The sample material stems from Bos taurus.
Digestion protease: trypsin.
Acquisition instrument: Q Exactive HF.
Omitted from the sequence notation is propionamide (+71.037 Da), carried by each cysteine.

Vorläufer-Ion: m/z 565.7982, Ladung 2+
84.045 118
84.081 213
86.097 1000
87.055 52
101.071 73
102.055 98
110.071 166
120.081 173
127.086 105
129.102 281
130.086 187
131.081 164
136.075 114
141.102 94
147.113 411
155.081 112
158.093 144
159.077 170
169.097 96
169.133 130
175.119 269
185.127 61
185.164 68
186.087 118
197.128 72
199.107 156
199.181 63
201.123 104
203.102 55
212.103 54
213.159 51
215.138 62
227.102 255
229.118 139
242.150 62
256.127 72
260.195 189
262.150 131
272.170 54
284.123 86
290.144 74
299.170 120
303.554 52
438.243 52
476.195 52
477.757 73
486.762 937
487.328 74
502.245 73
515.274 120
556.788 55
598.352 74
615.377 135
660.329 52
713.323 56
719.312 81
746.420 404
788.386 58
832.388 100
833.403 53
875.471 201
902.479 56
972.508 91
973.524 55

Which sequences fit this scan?
TGPEMQNILK
Confidence: confident

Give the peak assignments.
86.097 immonium L/I | 486.762 y_8 2+ | 147.113 y_1 | 746.420 y_6 | 129.102 y_1-H2O | 227.102 int(PE) | 84.081 immonium K-NH3 | 875.471 y_7 | 260.195 y_2 | 130.086 y_1-NH3 | 159.077 b_2 | 131.081 a_2 | 199.107 int(PE-CO) | 615.377 y_5 | 515.274 y_9 2+ | 84.045 immonium E-H2O | 155.081 int(GP) | 127.086 int(GP-CO) | 102.055 immonium E | 972.508 y_8 | 284.123 int(GPE) | 487.328 y_4 | 598.352 y_5-NH3 | 477.757 y_8-H2O 2+ | 101.071 immonium Q | 256.127 b_3 | 713.323 int(PEMQNI) | 556.788 precursor-H2O 2+ | 87.055 immonium N | 438.243 y_7 2+

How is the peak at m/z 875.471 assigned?
Ion: y_7. m/z: 875.471. Corresponds to the last 7 residues (EMQNILK), charge 1+.

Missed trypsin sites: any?
Missed cleavages: none.